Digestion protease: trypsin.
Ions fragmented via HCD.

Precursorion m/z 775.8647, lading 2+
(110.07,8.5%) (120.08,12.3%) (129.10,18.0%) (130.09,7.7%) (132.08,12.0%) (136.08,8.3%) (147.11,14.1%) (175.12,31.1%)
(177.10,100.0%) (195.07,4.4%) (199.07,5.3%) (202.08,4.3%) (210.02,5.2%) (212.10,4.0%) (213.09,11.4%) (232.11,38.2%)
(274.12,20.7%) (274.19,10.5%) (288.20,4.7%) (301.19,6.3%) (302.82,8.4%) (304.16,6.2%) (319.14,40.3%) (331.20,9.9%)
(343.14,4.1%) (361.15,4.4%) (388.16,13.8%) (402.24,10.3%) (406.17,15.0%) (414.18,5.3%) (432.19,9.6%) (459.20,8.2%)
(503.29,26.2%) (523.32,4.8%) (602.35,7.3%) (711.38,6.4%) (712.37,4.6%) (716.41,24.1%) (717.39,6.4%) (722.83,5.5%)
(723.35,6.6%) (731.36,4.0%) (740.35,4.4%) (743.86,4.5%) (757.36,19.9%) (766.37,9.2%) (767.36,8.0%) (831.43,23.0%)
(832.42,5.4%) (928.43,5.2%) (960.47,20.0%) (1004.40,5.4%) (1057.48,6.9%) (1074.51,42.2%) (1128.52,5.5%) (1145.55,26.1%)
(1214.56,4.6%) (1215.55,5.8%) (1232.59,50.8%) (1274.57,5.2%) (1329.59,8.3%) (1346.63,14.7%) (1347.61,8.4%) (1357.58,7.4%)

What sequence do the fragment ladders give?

For precursor m/z 775.8647 and charge 2+: neutral mass 1549.715 Da.

The y series goes from the C-terminus, and its starting value is water plus a proton (19.018):
y1 175.12: +156.10 = R
y2 274.19: +99.07 = V
y3 402.24: +128.05 = Q
y4 503.29: +101.05 = T
y6 716.41: +213.12 = possibly G + R, or N + V
y7 831.43: +115.02 = D
y8 960.47: +129.04 = E
y9 1074.51: +114.04 = N
y10 1145.55: +71.04 = A
y11 1232.59: +87.04 = S
y12 1346.63: +114.04 = N
Delta (MH+ - last y): 204.09 = F with the terminal +57.02

With a proton (1.007) as the starting point, the b ladder from the N-terminus reads:
b(n) 319.14: +318.13 = residues left unassigned
b(n) 406.17: +87.03 = S

Result: [Carbamidomethyl]-FNSANED{213.12}TQVR, incomplete where a mass is shown.

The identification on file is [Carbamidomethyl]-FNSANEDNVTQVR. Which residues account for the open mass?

NV accounts for the 213.12 gap (calc. 213.111).
The peptide's calculated mass is 1549.712 Da.

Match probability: 0.85
Fragment assignments: 175.12 -> y(1)+; 274.19 -> y(2)+; 402.24 -> y(3)+; 503.29 -> y(4)+; 716.41 -> y(6)+; 831.43 -> y(7)+; 960.47 -> y(8)+; 1074.51 -> y(9)+; 1145.55 -> y(10)+; 1232.59 -> y(11)+; 1346.63 -> y(12)+; 319.14 -> b(2)+; 406.17 -> b(3)+; 1057.48 -> y(9)-NH3+; 1128.52 -> y(10)-NH3+; 1214.56 -> y(11)-H2O+; 1215.55 -> y(11)-NH3+; 1329.59 -> y(12)-NH3+; 388.16 -> b(3)-H2O+; 459.20 -> b(4)-H2O+; 177.10 -> a(1)+; 202.08 -> int NS; 120.08 -> immonium F